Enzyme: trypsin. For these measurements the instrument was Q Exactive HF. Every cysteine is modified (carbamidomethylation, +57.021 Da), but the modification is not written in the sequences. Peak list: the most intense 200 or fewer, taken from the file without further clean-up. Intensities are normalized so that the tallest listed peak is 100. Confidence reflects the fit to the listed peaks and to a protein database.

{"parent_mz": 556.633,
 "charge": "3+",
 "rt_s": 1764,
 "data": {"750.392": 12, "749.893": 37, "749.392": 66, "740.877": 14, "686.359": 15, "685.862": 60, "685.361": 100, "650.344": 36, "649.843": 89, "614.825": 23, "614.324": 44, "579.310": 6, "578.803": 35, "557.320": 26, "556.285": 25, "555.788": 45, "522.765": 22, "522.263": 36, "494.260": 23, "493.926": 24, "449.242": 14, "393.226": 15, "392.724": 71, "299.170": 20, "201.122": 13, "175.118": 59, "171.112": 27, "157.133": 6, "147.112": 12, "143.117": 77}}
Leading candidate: GIQAAAISGDVPQRER
P(correct): 95%
Molecular formula: C69H118N24O24; Monoisotopic mass: 1666.8751 Da; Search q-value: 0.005; Stretches of unproven order: G1-I2, S8-D10, V11-E15
Fragment assignments: a2 (143.117) | b2 (171.112) | y1 (175.118) | int. IS (201.122) | b3 (299.170) | y6 2+ (392.724) | y6 2+ iso1 (393.226) | y9 2+ (522.263) | y9 2+ iso1 (522.765) | y10 2+ (578.803) | y10 2+ iso1 (579.310) | y11 2+ (614.324) | y11 2+ iso1 (614.825) | y12 2+ (649.843) | y12 2+ iso1 (650.344) | y14-NH3 2+ (740.877) | y14 2+ (749.392) | y14 2+ iso1 (749.893) | y14 2+ iso2 (750.392)